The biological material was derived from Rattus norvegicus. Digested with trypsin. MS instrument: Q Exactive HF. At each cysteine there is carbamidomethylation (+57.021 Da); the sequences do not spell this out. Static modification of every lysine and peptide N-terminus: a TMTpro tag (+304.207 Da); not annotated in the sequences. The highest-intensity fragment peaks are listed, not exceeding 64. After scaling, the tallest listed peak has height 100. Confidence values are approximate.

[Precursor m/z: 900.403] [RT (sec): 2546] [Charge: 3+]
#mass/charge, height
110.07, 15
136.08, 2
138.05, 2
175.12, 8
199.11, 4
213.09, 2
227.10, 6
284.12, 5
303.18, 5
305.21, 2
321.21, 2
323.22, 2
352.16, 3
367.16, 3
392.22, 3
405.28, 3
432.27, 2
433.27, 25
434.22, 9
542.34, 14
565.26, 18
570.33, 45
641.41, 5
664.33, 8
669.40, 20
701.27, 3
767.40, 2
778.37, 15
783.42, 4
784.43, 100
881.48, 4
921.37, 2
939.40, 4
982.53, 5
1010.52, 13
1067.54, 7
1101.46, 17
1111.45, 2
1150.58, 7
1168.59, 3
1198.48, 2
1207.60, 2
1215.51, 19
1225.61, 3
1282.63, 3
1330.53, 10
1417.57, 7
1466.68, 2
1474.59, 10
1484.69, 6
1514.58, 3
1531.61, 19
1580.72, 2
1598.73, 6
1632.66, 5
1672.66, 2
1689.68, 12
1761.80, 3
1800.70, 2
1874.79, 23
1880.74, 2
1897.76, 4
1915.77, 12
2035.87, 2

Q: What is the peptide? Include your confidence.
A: QHVDPEGTGGSDNYCNVMMQR
Match confidence: 0.99

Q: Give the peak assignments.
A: Imm-H (110.07), Imm-Y (136.08), y1 (175.12), internal PE-CO (199.11), internal DP (213.09), internal PE (227.10), internal PEG (284.12), y2 (303.18), whole tag (305.21), internal HVD (352.16), a1 (405.28), b1 (433.27), y3 (434.22), a2 (542.34), y4 (565.26), b2 (570.33), a3 (641.41), y5 (664.33), b3 (669.40), b4-NH3 (767.40), y6 (778.37), b4 (784.43), b5 (881.48), y7-NH3 (921.37), a6 (982.53), b6 (1010.52), b7 (1067.54), y8 (1101.46), b8-H2O (1150.58), b8 (1168.59), y9-NH3 (1198.48), b9-H2O (1207.60), y9 (1215.51), b9 (1225.61), b10 (1282.63), y10 (1330.53), y11 (1417.57), b12-H2O (1466.68), y12 (1474.59), b12 (1484.69), y13-NH3 (1514.58), y13 (1531.61), b13-H2O (1580.72), b13 (1598.73), y14 (1632.66), y15-NH3 (1672.66), y15 (1689.68), b14 (1761.80), y16-H2O (1800.70), y17-H2O (1897.76), y17 (1915.77), b16 (2035.87)

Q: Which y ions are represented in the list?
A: y1, y2, y3, y4, y5, y6, y8, y9, y10, y11, y12, y13, y14, y15 and y17.

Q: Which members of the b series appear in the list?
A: b1, b2, b3, b4, b5, b6, b7, b8, b9, b10, b12, b13, b14 and b16.

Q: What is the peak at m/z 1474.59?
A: m/z 1474.59: y12, the last 12 residues (GSDNYCNVMMQR), charge 1+.

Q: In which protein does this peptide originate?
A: Ribonuclease 4 (Rnase4, O55004), residues 39 to 59.